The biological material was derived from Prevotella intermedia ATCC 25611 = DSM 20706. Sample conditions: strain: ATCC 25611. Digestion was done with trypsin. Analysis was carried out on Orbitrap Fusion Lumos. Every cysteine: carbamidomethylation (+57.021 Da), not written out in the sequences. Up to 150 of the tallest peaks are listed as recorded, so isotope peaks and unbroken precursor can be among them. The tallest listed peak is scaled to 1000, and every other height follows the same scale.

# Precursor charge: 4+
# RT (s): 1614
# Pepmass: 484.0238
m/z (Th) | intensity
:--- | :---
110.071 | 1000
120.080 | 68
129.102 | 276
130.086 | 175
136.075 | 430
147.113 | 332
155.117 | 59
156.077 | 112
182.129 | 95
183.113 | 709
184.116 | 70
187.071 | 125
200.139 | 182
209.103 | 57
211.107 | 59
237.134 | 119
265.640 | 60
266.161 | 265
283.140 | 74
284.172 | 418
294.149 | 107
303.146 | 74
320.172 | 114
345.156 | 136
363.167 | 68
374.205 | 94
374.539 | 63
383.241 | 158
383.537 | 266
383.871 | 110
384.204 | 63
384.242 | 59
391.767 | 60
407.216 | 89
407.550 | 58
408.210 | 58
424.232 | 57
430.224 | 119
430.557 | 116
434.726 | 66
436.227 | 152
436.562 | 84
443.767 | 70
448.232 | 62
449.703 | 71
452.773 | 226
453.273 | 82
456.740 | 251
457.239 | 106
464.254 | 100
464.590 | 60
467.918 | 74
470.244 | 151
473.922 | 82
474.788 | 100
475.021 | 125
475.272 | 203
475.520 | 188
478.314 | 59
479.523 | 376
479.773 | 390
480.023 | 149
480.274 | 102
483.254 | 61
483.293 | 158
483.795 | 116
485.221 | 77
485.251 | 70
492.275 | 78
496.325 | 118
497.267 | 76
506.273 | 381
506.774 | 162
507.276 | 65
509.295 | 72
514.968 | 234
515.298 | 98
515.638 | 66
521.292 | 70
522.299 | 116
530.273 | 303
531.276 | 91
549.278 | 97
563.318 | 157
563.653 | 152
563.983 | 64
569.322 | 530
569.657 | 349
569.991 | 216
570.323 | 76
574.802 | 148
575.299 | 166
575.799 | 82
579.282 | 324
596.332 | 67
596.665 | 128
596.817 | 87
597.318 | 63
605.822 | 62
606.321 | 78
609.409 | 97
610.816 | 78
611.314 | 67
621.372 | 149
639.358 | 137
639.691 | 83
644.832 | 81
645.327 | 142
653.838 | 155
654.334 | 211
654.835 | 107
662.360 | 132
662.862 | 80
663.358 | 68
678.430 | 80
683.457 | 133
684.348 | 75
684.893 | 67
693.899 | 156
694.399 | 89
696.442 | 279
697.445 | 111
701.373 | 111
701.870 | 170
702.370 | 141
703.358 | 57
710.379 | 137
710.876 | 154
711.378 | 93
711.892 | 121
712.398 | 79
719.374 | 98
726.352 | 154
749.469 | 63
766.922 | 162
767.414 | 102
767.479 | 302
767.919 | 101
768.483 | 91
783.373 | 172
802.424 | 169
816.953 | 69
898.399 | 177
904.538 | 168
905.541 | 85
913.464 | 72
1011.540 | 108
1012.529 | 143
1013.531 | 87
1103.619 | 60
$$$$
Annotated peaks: immonium H 110.071, y1-18 129.102, y1-17 130.086, immonium Y 136.075, y1 147.113, a2 200.139, HA internal 209.103, b2-17 211.107, VH internal 237.134, b4-17(2+) 265.640, y2-18 266.161, PGQ internal 283.140, y2 284.172, YR internal 320.172, y3 383.241, y8-18(2+) 443.767, y8(2+) 452.773, y8(2+) M+1 453.273, b8-18(2+) 456.740, b8-18(2+) M+1 457.239, y4-18 478.314, prec-18(4+) 479.523, prec-17(4+) 479.773, prec-17(4+) M+1 480.023, prec-17(4+) M+2 480.274, PGQTV internal 483.254, y4 496.325, b9-18(2+) 506.273, b9-18(2+) M+1 506.774, b9-18(2+) M+2 507.276, y14(3+) 514.968, y14(3+) M+1 515.298, y14(3+) M+2 515.638, b4-17 530.273, b4-17 M+1 531.276, y15(3+) 569.322, y15(3+) M+1 569.657, y15(3+) M+2 569.991, y15(3+) M+3 570.323, b10-18(2+) 574.802, b10-17(2+) 575.299, b10-17(2+) M+1 575.799, b16(3+) 596.332, b16(3+) M+1 596.665, y5 609.409, b11-17(2+) 610.816, b11-17(2+) M+1 611.314, b12-18(2+) 653.838, b12-17(2+) 654.334, b12-17(2+) M+1 654.835, y6-18 678.430, b6-17 684.348, y13-18(2+) 684.893, y13(2+) 693.899, y13(2+) M+1 694.399, y6 696.442, y6 M+1 697.445, b6 701.373, b13-18(2+) 710.379, b13-17(2+) 710.876, b13-17(2+) M+1 711.378, y7-18 749.469, b14-18(2+) 766.922, y7 767.479, y7 M+1 768.483, b15-17(2+) 816.953, y8 904.538, y8 M+1 905.541, b9-18 1011.540, b9-17 1012.529, b9-17 M+1 1013.531
Likeliest peptide: QVYRPGQTVHASLLVHK
How sure: 99%
Elemental formula: C87H141N27O23 | Theoretical neutral mass: 1932.0694 Da | Precursor mass error: -1.7 ppm | Matched intensity: 58% | Residues the ladder does not order: Q1-V2, P5-G6, Q7-V9